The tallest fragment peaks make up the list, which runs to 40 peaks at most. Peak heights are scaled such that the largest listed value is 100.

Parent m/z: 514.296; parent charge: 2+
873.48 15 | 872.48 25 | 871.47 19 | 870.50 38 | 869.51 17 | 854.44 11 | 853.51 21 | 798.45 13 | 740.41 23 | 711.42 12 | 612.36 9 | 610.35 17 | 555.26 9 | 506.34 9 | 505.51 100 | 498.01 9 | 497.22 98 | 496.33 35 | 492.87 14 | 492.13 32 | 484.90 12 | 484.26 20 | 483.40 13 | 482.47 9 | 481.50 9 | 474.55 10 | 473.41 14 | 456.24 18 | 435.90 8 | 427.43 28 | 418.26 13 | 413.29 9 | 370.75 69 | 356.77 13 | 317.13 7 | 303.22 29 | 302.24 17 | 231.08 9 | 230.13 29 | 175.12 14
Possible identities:
- [+229.1629]-STHGQLR 0.99
Chemical formula: C40[13C]4H75N14[15N]O13
Share of listed intensity explained: 42%
Bond coverage: 6 of 6
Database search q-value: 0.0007
Source protein: Deubiquitinating protein VCPIP1 (VCPIP1, Q96JH7)
Protein positions: 497-503
Residues the ladder does not order: none
Annotation: {"y1": 175.12, "b1": 317.13, "b5^2": 370.75, "b2": 418.26, "b6^2": 427.43, "y4-NH3": 456.24, "y4": 473.41, "parent-H2O^2": 505.51, "b3": 555.26, "y5": 610.35, "b4": 612.36, "y6": 711.42, "b5": 740.41, "b6": 853.51, "b6 13C": 854.44}

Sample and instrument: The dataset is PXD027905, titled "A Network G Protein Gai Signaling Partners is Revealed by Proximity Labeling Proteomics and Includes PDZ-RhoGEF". The sample analysed here came from Homo sapiens. Digestion: trypsin. The measurements used Orbitrap Fusion as the mass spectrometer and CID for fragmentation. MS2 resolution: low (0.5 m/z tolerance).